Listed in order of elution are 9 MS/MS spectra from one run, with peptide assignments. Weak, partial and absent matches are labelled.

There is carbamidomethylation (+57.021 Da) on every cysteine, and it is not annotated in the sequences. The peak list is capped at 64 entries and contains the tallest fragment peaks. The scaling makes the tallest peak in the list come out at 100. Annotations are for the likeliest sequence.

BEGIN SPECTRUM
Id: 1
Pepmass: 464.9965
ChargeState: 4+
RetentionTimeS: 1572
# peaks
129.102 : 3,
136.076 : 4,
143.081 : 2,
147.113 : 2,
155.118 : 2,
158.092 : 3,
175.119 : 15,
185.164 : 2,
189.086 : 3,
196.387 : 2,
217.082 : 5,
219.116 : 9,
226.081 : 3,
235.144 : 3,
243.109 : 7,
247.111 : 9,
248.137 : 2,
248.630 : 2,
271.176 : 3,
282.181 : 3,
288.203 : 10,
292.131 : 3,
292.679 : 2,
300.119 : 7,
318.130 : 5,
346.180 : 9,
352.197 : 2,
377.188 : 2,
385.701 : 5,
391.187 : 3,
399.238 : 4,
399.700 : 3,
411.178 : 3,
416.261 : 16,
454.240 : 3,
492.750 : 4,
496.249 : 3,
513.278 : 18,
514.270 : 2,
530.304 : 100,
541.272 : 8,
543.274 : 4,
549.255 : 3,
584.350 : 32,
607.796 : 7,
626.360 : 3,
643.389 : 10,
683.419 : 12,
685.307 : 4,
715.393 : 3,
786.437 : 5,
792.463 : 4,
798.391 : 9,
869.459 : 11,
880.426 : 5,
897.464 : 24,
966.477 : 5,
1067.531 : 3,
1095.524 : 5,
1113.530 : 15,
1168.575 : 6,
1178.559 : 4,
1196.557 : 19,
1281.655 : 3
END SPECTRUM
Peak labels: 175.119 -> y1, 288.203 -> y2, 416.261 -> y3, 530.304 -> y4, 643.389 -> y5, 292.131 -> b2, 685.307 -> b5, 798.391 -> b6, 399.700 -> b6++, 897.464 -> b7, 492.750 -> b8++, 1113.530 -> b9, 607.796 -> b10++, 158.092 -> y1-NH3, 271.176 -> y2-NH3, 399.238 -> y3-NH3, 513.278 -> y4-NH3, 626.360 -> y5-NH3, 411.178 -> b3-H2O, 391.187 -> b6-NH3++, 880.426 -> b7-NH3, 966.477 -> b8-H2O, 1095.524 -> b9-H2O, 189.086 -> int(SE-CO), 217.082 -> int(SE), 243.109 -> int(NQ), 300.119 -> int(SET-H2O), 318.130 -> int(SET)
Hits: {"M[+31.9898]KHQQLVSETINQIR": "65%", "anything else": "35%"}
Measured neutral mass: 1855.957 Da

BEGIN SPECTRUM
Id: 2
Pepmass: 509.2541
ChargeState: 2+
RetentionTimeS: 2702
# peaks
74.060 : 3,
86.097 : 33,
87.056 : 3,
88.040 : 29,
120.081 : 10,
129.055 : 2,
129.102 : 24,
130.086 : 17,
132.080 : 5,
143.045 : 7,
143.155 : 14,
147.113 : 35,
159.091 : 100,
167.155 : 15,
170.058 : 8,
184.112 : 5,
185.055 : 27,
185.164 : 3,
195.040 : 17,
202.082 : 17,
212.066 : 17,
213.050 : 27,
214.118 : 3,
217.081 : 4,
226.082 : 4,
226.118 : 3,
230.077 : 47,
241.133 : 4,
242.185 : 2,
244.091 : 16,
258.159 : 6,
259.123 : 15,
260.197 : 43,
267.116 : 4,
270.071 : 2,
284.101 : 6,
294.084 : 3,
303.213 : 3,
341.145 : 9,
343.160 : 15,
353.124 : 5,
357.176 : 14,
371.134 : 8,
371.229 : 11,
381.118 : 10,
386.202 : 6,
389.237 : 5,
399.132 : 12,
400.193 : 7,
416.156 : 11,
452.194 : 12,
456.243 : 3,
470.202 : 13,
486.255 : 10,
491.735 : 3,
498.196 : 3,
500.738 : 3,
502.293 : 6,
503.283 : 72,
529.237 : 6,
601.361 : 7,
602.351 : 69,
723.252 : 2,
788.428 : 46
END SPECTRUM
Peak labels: 147.113 -> y1, 260.197 -> y2, 389.237 -> y3, 503.283 -> y4, 602.351 -> y5, 788.428 -> y6, 230.077 -> b2, 416.156 -> b3, 129.102 -> y1-H2O, 130.086 -> y1-NH3, 242.185 -> y2-H2O, 371.229 -> y3-H2O, 486.255 -> y4-NH3, 386.202 -> y6-NH3++, 212.066 -> b2-H2O, 213.050 -> b2-NH3, 399.132 -> b3-NH3, 498.196 -> b4-NH3, 88.040 -> a1, 202.082 -> a2, 500.738 -> parent-NH3++, 214.118 -> int(VN), 244.091 -> int(NQ[+0.9840]), 343.160 -> int(VNQ[+0.9840]), 357.176 -> int(NQ[+0.9840]L), 456.243 -> int(VNQ[+0.9840]L), 529.237 -> int(WVNQ[+0.9840]), 86.097 -> imm L/I, 87.056 -> imm N, 159.091 -> imm W
Hits: {"DNWVNQ[+0.9840]LK": "90%", "DNWVN[+0.9840]QLK": "5%"}
These differ only in where the modification sits.
Chemical formula: C45H68N12O15 | Error: +0.9 ppm | Backbone bonds with an ion: 6 of 7 | Source protein: PH domain-containing protein (SMACR_00211, A0A8S9A1B3) | Measured neutral mass: 1016.494 Da | Stretches of unproven order: D1-N2

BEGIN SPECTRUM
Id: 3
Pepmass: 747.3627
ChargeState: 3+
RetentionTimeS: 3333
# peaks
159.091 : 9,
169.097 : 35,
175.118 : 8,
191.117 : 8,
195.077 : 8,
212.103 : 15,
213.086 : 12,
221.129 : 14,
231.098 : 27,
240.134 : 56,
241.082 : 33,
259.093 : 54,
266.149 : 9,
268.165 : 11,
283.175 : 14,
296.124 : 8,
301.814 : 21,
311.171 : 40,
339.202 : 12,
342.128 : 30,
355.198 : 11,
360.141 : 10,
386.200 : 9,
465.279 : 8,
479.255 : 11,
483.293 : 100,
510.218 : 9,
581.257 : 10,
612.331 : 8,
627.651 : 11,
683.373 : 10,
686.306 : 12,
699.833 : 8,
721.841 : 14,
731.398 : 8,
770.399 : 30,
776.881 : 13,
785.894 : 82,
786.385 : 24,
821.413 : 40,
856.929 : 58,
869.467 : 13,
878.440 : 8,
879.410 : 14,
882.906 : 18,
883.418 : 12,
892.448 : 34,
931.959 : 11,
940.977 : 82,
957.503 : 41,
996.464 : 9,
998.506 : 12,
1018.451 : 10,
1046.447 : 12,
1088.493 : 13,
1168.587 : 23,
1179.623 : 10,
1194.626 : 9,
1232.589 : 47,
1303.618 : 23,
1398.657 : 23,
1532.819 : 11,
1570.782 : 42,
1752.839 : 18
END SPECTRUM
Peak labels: nothing assigned
Hits: no confident match
Measured neutral mass: 2239.066 Da

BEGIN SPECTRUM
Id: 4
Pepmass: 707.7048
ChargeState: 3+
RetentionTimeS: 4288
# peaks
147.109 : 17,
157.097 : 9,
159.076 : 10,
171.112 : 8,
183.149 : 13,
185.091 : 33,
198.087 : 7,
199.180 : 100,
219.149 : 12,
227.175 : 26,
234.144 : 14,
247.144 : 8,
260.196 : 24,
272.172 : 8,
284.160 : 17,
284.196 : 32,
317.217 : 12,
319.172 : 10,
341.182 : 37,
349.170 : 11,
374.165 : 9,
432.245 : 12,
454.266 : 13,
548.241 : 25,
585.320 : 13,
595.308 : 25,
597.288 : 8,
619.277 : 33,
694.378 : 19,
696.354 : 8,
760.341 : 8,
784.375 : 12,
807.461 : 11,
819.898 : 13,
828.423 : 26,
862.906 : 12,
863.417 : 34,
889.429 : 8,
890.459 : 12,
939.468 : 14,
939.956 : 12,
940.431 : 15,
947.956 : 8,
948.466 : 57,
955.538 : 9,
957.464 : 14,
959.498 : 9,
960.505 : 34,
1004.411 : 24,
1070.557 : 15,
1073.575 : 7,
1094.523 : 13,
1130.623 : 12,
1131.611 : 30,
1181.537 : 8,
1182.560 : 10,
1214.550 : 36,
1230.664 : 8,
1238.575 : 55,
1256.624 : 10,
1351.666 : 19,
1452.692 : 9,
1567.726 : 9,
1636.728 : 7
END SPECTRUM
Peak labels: 260.196 -> y2, 585.320 -> y5, 828.423 -> y7, 957.464 -> y8, 1094.523 -> y9, 1181.537 -> y10, 1238.575 -> y11, 1351.666 -> y12, 1452.692 -> y13, 862.906 -> y16++, 947.956 -> y18++, 227.175 -> b2, 284.196 -> b3, 284.160 -> y5-H2O++, 939.468 -> y8-H2O, 940.431 -> y8-NH3, 199.180 -> a2, 374.165 -> int(SANT)
Hits: {"LIGLSANTLGSHEGWIN[-17.0265]DIK": "70%", "anything else": "30%"}
Measured neutral mass: 2120.093 Da

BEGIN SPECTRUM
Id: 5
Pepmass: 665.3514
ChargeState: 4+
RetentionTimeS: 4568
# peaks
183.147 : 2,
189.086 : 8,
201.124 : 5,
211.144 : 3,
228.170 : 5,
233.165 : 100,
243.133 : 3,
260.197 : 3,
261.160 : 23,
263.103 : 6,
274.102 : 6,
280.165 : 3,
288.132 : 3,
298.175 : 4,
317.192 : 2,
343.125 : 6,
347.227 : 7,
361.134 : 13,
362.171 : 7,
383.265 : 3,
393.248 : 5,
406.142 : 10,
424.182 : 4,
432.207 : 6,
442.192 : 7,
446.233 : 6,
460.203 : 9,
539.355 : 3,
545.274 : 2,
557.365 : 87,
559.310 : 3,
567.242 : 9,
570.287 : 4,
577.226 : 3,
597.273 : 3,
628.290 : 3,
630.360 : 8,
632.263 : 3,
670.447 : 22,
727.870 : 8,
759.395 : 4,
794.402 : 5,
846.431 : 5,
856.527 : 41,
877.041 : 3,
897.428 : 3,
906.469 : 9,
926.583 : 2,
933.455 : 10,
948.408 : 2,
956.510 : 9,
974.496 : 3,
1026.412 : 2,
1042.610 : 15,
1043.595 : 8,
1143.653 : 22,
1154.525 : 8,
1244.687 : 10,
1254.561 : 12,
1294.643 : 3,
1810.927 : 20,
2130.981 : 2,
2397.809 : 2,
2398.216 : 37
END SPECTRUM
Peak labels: 260.197 -> y2, 347.227 -> y3, 557.365 -> y5, 670.447 -> y6, 856.527 -> y7, 1042.610 -> y8, 1143.653 -> y9, 1244.687 -> y10, 1810.927 -> y15, 2398.216 -> y21, 261.160 -> b2, 539.355 -> y5-H2O, 1154.525 -> b11-NH3, 233.165 -> a2, 183.147 -> int(IP-CO), 189.086 -> int(ST), 201.124 -> int(LS), 211.144 -> int(IP), 228.170 -> int(VK), 274.102 -> int(TGD), 280.165 -> int(PLS-H2O), 288.132 -> int(TW), 298.175 -> int(PLS), 361.134 -> int(STGD), 442.192 -> int(D[-18.0106]DKT), 567.242 -> int(PED[-18.0106]DK)
Hits: {"FLSTGDVKPED[-18.0106]DKTTWWIPLSLK": "15%", "FLSTGDVKPEDD[-18.0106]KTTWWIPLSLK": "15%", "anything else": "70%"}
These differ only in where the modification sits.
Measured neutral mass: 2657.376 Da

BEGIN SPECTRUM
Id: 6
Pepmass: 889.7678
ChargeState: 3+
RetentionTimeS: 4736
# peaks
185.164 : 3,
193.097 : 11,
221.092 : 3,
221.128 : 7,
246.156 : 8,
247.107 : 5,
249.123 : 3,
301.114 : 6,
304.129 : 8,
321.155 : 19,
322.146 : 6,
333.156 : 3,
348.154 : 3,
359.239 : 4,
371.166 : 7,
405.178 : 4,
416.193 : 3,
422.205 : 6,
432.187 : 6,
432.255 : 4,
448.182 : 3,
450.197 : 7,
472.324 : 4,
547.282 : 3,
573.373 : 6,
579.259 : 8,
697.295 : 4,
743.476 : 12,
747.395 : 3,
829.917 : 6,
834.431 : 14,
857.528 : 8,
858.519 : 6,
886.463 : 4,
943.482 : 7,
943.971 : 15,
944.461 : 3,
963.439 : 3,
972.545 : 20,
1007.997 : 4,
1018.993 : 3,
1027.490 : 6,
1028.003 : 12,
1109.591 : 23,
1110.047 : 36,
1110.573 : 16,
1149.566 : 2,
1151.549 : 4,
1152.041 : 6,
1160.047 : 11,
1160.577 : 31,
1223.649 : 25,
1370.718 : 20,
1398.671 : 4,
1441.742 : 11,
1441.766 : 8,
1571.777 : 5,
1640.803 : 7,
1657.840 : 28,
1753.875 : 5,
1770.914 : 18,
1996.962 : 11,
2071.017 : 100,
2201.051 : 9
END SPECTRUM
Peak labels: 246.156 -> y2, 359.239 -> y3, 472.324 -> y4, 573.373 -> y5, 743.476 -> y7, 972.545 -> y9, 1223.649 -> y11, 1370.718 -> y12, 1441.766 -> y13, 1657.840 -> y15, 1770.914 -> y16, 943.482 -> y17++, 2071.017 -> y19, 450.197 -> b5, 1640.803 -> y15-NH3, 1753.875 -> y16-NH3, 1996.962 -> y18-NH3, 1027.490 -> y19-NH3++, 2201.051 -> y20-NH3, 1151.549 -> y21-NH3++, 432.187 -> b5-H2O, 579.259 -> b6-H2O, 422.205 -> a5, 193.097 -> int(GY-CO), 221.092 -> int(GY), 221.128 -> int(TF-CO), 249.123 -> int(TF), 301.114 -> int(GQD), 333.156 -> int(FGQ), 348.154 -> int(EAF), 448.182 -> int(FGQD), 1152.041 -> y21-NH3++ isotope
Hits: {"GAGYTFGQDISEAFNHNN[+0.9840]GLTLIAR": "80%", "GAGYTFGQDISEAFNHN[+0.9840]NGLTLIAR": "20%"}
These differ only in where the modification sits.
Source protein: Serine/threonine-protein phosphatase (SMACR_04756, A0A8S9A0V7) | Measured neutral mass: 2666.282 Da

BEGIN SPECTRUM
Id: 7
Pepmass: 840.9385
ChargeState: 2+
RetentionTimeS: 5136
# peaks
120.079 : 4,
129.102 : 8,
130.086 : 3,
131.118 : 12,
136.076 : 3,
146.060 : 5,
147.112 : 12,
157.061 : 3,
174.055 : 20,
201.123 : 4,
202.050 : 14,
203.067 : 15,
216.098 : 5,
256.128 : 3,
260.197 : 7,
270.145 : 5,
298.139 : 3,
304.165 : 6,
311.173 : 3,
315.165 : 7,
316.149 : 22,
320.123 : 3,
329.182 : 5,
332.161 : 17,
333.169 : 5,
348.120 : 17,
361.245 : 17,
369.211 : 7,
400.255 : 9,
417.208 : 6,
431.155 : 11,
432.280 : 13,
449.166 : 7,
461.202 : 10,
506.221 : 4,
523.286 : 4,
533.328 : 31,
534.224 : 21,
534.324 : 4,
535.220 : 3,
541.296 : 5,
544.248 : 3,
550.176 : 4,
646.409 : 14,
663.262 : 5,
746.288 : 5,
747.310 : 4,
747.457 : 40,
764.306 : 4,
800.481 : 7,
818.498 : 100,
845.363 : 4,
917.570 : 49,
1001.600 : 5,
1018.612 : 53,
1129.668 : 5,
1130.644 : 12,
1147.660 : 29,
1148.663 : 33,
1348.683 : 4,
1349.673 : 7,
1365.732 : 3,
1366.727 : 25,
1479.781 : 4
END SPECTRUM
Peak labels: 147.112 -> y1, 260.197 -> y2, 361.245 -> y3, 432.280 -> y4, 533.328 -> y5, 646.409 -> y6, 747.457 -> y7, 818.498 -> y8, 917.570 -> y9, 1018.612 -> y10, 1147.660 -> y11, 1365.732 -> y12, 203.067 -> b2, 316.149 -> b3, 534.224 -> b4, 663.262 -> b5, 764.306 -> b6, 129.102 -> y1-H2O, 130.086 -> y1-NH3, 800.481 -> y8-H2O, 1001.600 -> y10-NH3, 1129.668 -> y11-H2O, 1130.644 -> y11-NH3, 1348.683 -> y12-NH3, 298.139 -> b3-H2O, 746.288 -> b6-H2O, 845.363 -> b7-H2O, 506.221 -> a4, 201.123 -> int(TV), 304.165 -> int(LW[+31.9898]-CO), 320.123 -> int(W[+31.9898]E-CO), 332.161 -> int(LW[+31.9898]), 348.120 -> int(W[+31.9898]E), 431.155 -> int(W[+31.9898]ET-H2O), 449.166 -> int(W[+31.9898]ET), 461.202 -> int(LW[+31.9898]E), 1148.663 -> y11 isotope
Hits: {"SDLW[+31.9898]ETVATITATIK": "90%"}
Chemical formula: C74H121N17O27 | Error: +0.4 ppm | Backbone bonds with an ion: 13 of 14 | Source protein: Beta-glucosidase cel3A (SMACR_05638, A0A8S8ZIP8) | Measured neutral mass: 1679.862 Da | Stretches of unproven order: S1-D2

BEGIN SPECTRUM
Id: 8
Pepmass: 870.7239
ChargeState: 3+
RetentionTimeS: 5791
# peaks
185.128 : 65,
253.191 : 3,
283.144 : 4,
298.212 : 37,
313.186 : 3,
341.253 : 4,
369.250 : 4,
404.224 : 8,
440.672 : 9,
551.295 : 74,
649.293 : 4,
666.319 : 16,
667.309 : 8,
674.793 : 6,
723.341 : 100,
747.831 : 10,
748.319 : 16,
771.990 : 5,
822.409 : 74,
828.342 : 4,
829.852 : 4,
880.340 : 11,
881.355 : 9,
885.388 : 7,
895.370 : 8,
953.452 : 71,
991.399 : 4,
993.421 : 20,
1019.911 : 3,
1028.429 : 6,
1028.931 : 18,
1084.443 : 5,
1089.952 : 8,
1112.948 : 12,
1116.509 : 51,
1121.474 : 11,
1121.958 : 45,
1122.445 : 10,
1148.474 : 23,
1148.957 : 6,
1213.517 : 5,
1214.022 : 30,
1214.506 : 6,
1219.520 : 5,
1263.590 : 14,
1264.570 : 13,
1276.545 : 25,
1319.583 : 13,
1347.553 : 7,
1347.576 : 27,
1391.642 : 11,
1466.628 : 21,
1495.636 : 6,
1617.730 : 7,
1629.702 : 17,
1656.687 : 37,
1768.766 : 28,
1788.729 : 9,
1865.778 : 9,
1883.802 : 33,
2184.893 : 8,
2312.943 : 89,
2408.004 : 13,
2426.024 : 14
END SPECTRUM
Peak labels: 404.224 -> y4, 551.295 -> y5, 666.319 -> y6, 723.341 -> y7, 822.409 -> y8, 953.452 -> y9, 1116.509 -> y10, 1263.590 -> y11, 1391.642 -> y13, 1617.730 -> y15, 1883.802 -> y17, 1028.429 -> y19++, 2184.893 -> y20, 1121.474 -> y21++, 2312.943 -> y22, 2426.024 -> y23, 1213.517 -> y23++, 185.128 -> b2, 298.212 -> b3, 369.250 -> b4, 880.340 -> b9, 993.421 -> b10, 1219.520 -> b12, 1276.545 -> b13, 1347.576 -> b14, 1788.729 -> b17, 649.293 -> y6-NH3, 1865.778 -> y17-H2O, 991.399 -> y18-NH3++, 1019.911 -> y19-NH3++, 1084.443 -> y20-NH3++, 1112.948 -> y21-NH3++, 1148.474 -> y22-NH3++, 2408.004 -> y23-H2O, 341.253 -> a4, 1319.583 -> a14
Hits: {"AILAGEGDDLPEGAFYMVGDFASAR and a potassium ion in place of a proton (+37.956 Da), position not fixed by the fragments": "90%"}
Source protein: ATP synthase subunit beta (SMACR_04164, A0A8S8ZKG8) | Measured neutral mass: 2609.150 Da

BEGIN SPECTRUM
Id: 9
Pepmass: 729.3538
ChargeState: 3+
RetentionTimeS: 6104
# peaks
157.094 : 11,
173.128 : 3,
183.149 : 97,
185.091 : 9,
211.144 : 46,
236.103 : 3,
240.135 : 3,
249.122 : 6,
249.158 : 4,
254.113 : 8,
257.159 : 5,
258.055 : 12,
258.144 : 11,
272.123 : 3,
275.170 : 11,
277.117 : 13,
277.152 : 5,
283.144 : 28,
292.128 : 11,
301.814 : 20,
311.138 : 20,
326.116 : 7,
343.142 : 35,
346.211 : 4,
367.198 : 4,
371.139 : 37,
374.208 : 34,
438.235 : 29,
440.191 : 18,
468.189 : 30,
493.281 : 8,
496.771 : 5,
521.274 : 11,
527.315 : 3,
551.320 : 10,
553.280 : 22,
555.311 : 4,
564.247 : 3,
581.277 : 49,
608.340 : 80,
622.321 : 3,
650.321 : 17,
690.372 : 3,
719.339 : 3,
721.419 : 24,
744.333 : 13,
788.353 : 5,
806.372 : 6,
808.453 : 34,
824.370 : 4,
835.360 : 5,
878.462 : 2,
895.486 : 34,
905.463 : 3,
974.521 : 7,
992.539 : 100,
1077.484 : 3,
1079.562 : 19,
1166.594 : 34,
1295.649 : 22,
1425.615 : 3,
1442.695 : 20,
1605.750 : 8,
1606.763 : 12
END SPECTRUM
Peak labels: 275.170 -> y2, 438.235 -> y3, 551.320 -> y4, 608.340 -> y5, 721.419 -> y6, 808.453 -> y7, 895.486 -> y8, 992.539 -> y9, 496.771 -> y9++, 1079.562 -> y10, 1166.594 -> y11, 1295.649 -> y12, 1442.695 -> y13, 1605.750 -> y14, 258.055 -> b2, 371.139 -> b3, 468.189 -> b4, 581.277 -> b5, 744.333 -> b6, 257.159 -> y2-H2O, 258.144 -> y2-NH3, 878.462 -> y8-NH3, 974.521 -> y9-H2O, 564.247 -> b5-NH3, 343.142 -> a3, 440.191 -> a4, 553.280 -> a5, 183.149 -> int(LP-CO), 185.091 -> int(SP), 211.144 -> int(LP), 249.122 -> int(FE-CO), 249.158 -> int(IY-CO), 254.113 -> int(SSP-H2O), 272.123 -> int(SSP), 277.117 -> int(FE), 277.152 -> int(IY), 283.144 -> int(YF-CO), 292.128 -> int(YQ), 311.138 -> int(YF), 374.208 -> int(PIY), 521.274 -> int(PIYF), 555.311 -> int(PSSIGL), 1606.763 -> y14 isotope
Hits: {"CN[-17.0265]LPIYFESSPSSIGLYQK": "75%", "anything else": "25%"}
Measured neutral mass: 2185.040 Da

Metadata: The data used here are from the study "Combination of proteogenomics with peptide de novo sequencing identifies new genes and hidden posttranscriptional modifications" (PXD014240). Sample origin: Sordaria macrospora. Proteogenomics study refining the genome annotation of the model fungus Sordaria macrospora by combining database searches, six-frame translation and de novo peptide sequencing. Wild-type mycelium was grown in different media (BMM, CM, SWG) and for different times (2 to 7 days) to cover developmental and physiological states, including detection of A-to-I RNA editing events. Protease: trypsin.